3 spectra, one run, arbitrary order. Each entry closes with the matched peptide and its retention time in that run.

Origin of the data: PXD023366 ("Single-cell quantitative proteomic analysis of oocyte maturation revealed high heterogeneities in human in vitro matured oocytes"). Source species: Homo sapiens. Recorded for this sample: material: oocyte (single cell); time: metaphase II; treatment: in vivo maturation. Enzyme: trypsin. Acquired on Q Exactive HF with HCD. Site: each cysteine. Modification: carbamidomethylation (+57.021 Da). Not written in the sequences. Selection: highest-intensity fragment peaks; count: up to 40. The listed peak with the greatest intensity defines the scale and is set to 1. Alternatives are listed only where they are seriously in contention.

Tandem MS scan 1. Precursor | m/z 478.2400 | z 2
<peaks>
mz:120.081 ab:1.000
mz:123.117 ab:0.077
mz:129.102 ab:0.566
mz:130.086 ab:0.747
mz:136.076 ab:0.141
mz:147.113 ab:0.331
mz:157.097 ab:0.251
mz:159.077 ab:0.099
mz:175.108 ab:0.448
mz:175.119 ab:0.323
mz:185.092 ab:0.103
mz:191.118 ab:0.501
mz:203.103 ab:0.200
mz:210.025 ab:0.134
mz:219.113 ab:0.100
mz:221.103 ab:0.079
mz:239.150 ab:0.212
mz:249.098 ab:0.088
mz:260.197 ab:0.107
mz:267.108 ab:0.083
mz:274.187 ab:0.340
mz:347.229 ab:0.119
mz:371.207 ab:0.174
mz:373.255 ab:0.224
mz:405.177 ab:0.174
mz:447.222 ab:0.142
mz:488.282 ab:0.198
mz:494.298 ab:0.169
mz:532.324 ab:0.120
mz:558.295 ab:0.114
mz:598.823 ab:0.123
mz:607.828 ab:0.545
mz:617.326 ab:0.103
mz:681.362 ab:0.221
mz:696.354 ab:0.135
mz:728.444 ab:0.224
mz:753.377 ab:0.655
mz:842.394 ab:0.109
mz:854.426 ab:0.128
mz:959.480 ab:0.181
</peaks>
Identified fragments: 147.11 y1; 260.20 y2; 347.23 y3; 494.30 y4; 696.35 y6; 753.38 y7; 854.43 y8; 203.10 b2; 129.10 y1-H2O; 130.09 y1-NH3; 185.09 b2-H2O; 175.11 a2; 159.08 internal-TG; 120.08 F immonium
Suggested sequence: TTGSDFSLK
Estimated probability: 0.99
Probable co-eluting peptide: AFVRPSGTEDVVR, charge 3, m/z 478.26; its peaks: 175.12 y1; 219.11 b2; 274.19 y2; 373.26 y3; 488.28 y4; 617.33 y5; 959.48 y9
Eluted at 14.7 min

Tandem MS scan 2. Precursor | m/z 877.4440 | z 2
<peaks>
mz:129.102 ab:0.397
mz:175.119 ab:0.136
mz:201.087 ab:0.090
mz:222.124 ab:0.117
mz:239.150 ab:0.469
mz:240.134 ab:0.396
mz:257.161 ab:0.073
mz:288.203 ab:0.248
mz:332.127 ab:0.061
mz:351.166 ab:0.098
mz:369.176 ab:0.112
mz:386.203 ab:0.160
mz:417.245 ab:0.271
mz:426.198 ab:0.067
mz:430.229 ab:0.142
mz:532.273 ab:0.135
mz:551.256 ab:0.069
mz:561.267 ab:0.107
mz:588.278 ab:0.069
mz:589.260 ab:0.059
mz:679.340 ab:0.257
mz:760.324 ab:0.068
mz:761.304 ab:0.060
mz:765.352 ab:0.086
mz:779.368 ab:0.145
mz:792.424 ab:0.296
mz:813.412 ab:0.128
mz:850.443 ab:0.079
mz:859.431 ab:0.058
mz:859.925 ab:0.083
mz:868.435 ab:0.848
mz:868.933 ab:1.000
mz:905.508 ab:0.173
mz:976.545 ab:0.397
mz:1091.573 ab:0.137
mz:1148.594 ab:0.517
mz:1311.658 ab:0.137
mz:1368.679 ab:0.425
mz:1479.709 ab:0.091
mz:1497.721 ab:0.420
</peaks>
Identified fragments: 175.12 y1; 288.20 y2; 417.25 y3; 532.27 y4; 679.34 y5; 792.42 y6; 905.51 y7; 976.55 y8; 1091.57 y9; 1148.59 y10; 1311.66 y11; 1368.68 y12; 1497.72 y13; 813.41 y14++; 257.16 b2; 386.20 b3; 1479.71 y13-H2O; 239.15 b2-H2O; 240.13 b2-NH3; 369.18 b3-NH3; 426.20 b4-NH3; 588.28 b5-H2O; 589.26 b5-NH3; 760.32 b7-H2O; 761.30 b7-NH3; 868.44 precursor-H2O++; 868.93 precursor-NH3++
Suggested sequence: QKEGYGDALLFDELR
Estimated probability: 0.99
Eluted at 48.4 min

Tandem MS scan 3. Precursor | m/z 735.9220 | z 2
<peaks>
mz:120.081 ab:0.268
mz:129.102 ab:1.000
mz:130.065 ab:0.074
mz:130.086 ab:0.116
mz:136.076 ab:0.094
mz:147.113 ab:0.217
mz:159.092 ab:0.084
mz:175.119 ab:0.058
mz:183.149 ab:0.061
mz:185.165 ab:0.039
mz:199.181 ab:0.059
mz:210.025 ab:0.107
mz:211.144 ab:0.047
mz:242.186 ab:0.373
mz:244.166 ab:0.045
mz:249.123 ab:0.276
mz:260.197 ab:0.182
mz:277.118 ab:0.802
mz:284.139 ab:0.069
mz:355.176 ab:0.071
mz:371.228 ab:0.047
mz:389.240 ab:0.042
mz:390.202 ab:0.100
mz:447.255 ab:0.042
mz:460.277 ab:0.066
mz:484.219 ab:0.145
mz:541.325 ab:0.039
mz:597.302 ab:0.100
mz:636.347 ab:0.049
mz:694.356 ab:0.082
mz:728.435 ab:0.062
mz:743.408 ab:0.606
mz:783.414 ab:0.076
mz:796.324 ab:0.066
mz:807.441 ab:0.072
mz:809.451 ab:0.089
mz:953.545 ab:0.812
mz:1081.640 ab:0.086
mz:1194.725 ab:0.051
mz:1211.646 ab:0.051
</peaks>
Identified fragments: 147.11 y1; 260.20 y2; 389.24 y3; 460.28 y4; 743.41 y6; 953.55 y8; 1081.64 y9; 541.33 y9++; 1194.73 y10; 277.12 b2; 390.20 b3; 728.44 b6; 1211.65 b10; 129.10 y1-H2O; 130.09 y1-NH3; 242.19 y2-H2O; 371.23 y3-H2O; 249.12 a2; 183.15 internal-PI-CO; 211.14 internal-PI; 284.14 internal-PW; 355.18 internal-PWA; 484.22 internal-PWAE; 597.30 internal-PWAEL; 694.36 internal-PIPWAE; 120.08 F immonium; 159.09 W immonium
Suggested sequence: FELKPIPWAELK
Estimated probability: 0.99
Eluted at 56.9 min